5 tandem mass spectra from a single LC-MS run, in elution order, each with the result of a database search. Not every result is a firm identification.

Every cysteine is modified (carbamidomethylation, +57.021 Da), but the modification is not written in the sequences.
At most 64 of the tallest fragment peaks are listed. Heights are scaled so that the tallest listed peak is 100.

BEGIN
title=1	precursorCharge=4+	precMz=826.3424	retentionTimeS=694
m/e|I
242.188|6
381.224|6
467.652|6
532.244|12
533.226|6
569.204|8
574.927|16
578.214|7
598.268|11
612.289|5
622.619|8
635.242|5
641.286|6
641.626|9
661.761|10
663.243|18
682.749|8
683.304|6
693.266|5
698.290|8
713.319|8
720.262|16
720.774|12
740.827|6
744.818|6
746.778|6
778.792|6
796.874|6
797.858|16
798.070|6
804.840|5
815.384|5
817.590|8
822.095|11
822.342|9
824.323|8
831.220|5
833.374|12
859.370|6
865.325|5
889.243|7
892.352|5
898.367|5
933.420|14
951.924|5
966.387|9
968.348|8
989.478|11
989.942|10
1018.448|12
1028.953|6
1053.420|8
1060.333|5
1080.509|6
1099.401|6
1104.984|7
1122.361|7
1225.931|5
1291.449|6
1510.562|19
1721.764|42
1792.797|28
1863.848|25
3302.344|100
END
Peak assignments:
* 381.22 = y3 +PHK
* 968.35 = y7
* 663.24 = y12++
* 720.26 = y14++ +GG
* 1510.56 = y15 +A
* 798.07 = y36++++
* 242.19 = b2 +LK
* 815.38 = b8
* 1080.51 = b10 +QH
* 683.30 = b15++
* 1721.76 = b21
* 1792.80 = b22 +A
* 598.27 = b22+++
* 1863.85 = b23 +A
* 569.20 = y9-NH3++
* 682.75 = y13-H2O++
* 746.78 = y15-H2O++
* 532.24 = b10-NH3++
* 951.92 = b24-H2O++
* 822.10 = precursor-NH3++++
* 3302.34 = precursor
* 822.34 = precursor-NH3++++ M+1
Best match: LKTDNAGDQHGGGGGGGGGAGAAGGGGGGENY(ph)DDPHK (probable)

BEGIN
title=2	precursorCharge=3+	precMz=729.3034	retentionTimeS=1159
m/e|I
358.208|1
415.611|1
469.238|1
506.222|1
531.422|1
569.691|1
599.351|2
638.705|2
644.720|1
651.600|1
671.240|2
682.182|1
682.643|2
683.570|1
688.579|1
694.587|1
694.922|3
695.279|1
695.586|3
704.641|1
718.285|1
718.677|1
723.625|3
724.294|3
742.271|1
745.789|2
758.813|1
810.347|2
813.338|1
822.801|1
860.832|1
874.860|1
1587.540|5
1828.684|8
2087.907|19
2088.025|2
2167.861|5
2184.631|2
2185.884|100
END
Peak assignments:
* 358.21 = y3 +PNK
* 599.35 = y5 +LQ
* 671.24 = b10++
* 1587.54 = b12 +MD
* 1828.68 = b14 +LQ
* 469.24 = y4-NH3
* 723.63 = precursor-NH3+++
* 2185.88 = precursor
Best match: HKRSY(ph)EDDDDMDLQPNK (possible)

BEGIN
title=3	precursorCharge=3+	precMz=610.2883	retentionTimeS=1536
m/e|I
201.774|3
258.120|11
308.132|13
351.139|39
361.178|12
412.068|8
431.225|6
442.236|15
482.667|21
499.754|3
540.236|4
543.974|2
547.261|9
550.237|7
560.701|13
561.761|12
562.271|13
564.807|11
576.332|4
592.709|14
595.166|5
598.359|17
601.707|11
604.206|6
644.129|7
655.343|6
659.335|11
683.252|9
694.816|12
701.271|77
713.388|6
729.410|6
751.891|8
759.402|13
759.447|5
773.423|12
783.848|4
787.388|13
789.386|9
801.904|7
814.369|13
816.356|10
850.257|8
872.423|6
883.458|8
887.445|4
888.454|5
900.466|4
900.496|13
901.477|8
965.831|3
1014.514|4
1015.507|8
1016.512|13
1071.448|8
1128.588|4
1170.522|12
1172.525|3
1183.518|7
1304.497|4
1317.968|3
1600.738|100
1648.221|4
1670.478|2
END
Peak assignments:
* 361.18 = y3 +GER
* 604.21 = y4 +Y(ph)
* 701.27 = y5 +P
* 351.14 = y5++
* 1071.45 = y8 +EQI
* 1170.52 = y9 +V
* 1600.74 = y13
* 659.34 = b6
* 887.45 = b8 +VE
* 1015.51 = b9 +Q
* 1128.59 = b10 +I
* 564.81 = b10++
* 683.25 = y5-H2O
* 431.23 = int(STNK)
* 888.45 = b8 M+1
Best match: DISTNKVEQIPY(ph)GER (confident)

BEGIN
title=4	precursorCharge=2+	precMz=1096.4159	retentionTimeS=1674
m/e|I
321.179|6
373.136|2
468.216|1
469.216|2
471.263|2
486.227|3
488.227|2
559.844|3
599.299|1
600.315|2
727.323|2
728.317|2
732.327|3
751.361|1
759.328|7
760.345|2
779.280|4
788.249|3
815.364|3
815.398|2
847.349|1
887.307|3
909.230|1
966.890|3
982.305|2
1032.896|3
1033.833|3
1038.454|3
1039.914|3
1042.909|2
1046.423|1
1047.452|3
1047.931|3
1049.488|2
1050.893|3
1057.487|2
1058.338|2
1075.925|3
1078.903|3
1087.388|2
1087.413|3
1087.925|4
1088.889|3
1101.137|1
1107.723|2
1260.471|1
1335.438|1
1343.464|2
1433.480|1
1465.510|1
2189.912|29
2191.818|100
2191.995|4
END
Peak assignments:
* 321.18 = y3 +SSK
* 727.32 = y6 +NEY
* 1433.48 = y11
* 373.14 = b3 +EDQ
* 486.23 = b4 +L
* 599.30 = b5 +L
* 759.33 = b6 +C
* 1465.51 = b11
* 788.25 = y12-H2O++
* 468.22 = b4-H2O
* 1087.41 = precursor-H2O++
* 2191.82 = precursor
Best match: EDQLLCTDCY(ph)SNEYSSK (possible) or EDQLLCTDCYS(ph)NEYSSK (unlikely) or EDQLLCT(ph)DCYSNEYSSK (unlikely)
Same sequence; the site is what is uncertain.

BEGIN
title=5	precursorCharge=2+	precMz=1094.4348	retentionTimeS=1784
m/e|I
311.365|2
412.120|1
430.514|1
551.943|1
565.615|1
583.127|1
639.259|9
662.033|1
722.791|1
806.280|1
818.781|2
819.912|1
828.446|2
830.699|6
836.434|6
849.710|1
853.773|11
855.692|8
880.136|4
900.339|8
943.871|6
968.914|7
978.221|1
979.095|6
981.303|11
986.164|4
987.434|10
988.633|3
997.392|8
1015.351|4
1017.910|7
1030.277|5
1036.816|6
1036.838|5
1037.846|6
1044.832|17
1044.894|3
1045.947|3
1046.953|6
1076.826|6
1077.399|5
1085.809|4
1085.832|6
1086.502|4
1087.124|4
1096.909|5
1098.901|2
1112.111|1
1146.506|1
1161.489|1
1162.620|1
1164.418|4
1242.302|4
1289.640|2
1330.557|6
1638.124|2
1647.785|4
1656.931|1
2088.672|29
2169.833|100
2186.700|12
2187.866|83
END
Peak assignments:
* 900.34 = b8
* 997.39 = b9 +P
* 2187.87 = precursor
Best match: (pyro)-QPSDGM(ox)ERPSS(ph)LMDSSQEK (unlikely) or (pyro)-QPSDGM(ox)ERPS(ph)SLMDSSQEK (unlikely) or (pyro)-QPSDGM(ox)ERPSSLMDS(ph)SQEK (unlikely) or (pyro)-QPSDGM(ox)ERPSSLMDSS(ph)QEK (unlikely)
Same sequence; the site is what is uncertain.

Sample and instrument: Sample origin: Homo sapiens. Protein cleavage by trypsin.